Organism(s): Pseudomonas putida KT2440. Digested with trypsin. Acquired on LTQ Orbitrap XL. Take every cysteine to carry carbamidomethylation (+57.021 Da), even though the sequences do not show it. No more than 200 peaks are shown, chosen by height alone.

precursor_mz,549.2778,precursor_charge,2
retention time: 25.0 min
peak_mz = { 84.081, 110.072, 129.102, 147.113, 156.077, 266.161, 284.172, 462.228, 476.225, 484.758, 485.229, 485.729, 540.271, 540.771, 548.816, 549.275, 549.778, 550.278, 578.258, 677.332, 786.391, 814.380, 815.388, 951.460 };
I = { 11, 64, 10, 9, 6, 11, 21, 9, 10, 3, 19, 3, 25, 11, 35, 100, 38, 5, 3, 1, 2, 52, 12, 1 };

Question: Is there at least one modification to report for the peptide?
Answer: No, nothing to report.

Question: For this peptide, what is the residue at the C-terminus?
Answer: It is lysine (K).

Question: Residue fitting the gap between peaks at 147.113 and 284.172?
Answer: The two peaks differ by 137.059; this matches histidine (H), residue mass 137.059.

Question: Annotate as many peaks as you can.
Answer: 147.113 [y1 +K], 284.172 [y2 +H], 484.758 [y7 2+], 578.258 [b4], 677.332 [b5 +V], 814.380 [b6 +H], 951.460 [b7 +H], 476.225 [b7 2+], 129.102 [y1-H2O], 266.161 [y2-H2O], 786.391 [a6], 540.271 [parent-H2O 2+], 549.275 [parent 2+], 84.081 [Imm-K-NH3], 110.072 [Imm-H], 540.771 [parent-H2O 2+ iso1], 549.778 [parent 2+ iso1], 550.278 [parent 2+ iso2], 815.388 [b6 iso1]

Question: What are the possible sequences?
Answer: ERYEVHHK
Certainty: near certain

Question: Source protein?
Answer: Chaperone protein ClpB (clpB, Q88Q71), residues 355 to 362.

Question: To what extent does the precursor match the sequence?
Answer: The m/z calculates to 549.2780, so the error is -0.3 ppm.

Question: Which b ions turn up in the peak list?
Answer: b4, b5, b6 and b7.

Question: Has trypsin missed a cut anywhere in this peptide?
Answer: 1 left uncut: after R2.